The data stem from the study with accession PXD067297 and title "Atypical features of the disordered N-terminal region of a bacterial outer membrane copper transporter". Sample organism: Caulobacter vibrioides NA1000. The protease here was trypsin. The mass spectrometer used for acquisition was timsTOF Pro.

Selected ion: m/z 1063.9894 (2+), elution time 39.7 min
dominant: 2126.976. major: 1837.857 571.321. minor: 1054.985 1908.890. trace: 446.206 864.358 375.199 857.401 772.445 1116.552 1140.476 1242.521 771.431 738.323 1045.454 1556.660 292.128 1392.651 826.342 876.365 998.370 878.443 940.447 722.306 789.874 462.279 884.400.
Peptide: MSAPGYQEFETDSIPVEAR
Estimated probability: 99%
Theoretical neutral mass: 2125.9626 Da; Matched intensity: 91%; Bond coverage: 9 of 18; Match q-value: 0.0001; Source protein: Pirin-like protein CC_0481 (CC_0481, P58112); Residues: 129-147; Organism: Caulobacter vibrioides; Observed mass: 2125.964 Da; Stretches of unproven order: M1-S2, P4-Q7, T11-D12, S13-I14, P15-V16, E17-R19
Fragment matches: 2126.98 precursor, 1837.86 y16, 571.32 y5, 1054.99 precursor-18^2, 1908.89 y17, 446.21 int PGYQ, 864.36 b8, 375.20 y3, 1116.55 y10, 1140.48 b10, 771.43 y7, 1556.66 b14, 292.13 int YQ, 1392.65 y12